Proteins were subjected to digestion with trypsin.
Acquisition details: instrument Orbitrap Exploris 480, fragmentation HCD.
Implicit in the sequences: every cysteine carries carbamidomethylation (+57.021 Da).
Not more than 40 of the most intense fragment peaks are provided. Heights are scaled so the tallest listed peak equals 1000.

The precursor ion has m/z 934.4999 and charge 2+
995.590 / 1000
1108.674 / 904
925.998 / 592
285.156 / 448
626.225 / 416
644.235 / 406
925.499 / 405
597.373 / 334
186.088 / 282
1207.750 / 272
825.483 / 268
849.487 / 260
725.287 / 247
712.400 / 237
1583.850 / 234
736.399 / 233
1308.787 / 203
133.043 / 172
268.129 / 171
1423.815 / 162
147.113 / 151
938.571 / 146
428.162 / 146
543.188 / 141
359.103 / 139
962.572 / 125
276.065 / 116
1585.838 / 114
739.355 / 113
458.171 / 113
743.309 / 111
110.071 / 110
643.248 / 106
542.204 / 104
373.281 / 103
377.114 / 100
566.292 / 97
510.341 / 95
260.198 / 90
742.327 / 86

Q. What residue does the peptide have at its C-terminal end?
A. Lysine, i.e. K.

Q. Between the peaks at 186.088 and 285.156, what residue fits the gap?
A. The peaks are 99.068 apart, matching valine (V) with residue mass 99.068.

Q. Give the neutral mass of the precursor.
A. Evaluating 2 × (m/z − 1.00728) gives 1866.985 Da.

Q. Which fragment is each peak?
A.
110.071	immonium H
133.043	immonium C(cam)
147.113	y(1)
186.088	b(2)
260.198	y(2)
268.129	b(3)-NH3
276.065	int CD
285.156	b(3)
359.103	int CDT-H2O
373.281	y(3)
377.114	int CDT
428.162	b(4)-NH3
510.341	y(4)
542.204	b(5)-H2O
543.188	b(5)-NH3
597.373	y(5)
643.248	b(6)-H2O
644.235	b(6)-NH3
712.400	y(6)
739.355	b(14)-H2O++
742.327	b(7)-H2O
743.309	b(7)-NH3
825.483	y(7)
925.499	p-H2O++
925.998	p-H2O++ 13C
938.571	y(8)
995.590	y(9)
1108.674	y(10)
1207.750	y(11)
1308.787	y(12)
1423.815	y(13)
1583.850	y(14)

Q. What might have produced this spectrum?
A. QGVCDTVLGLLDSHLIK, probability 99%

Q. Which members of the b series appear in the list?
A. b2 and b3.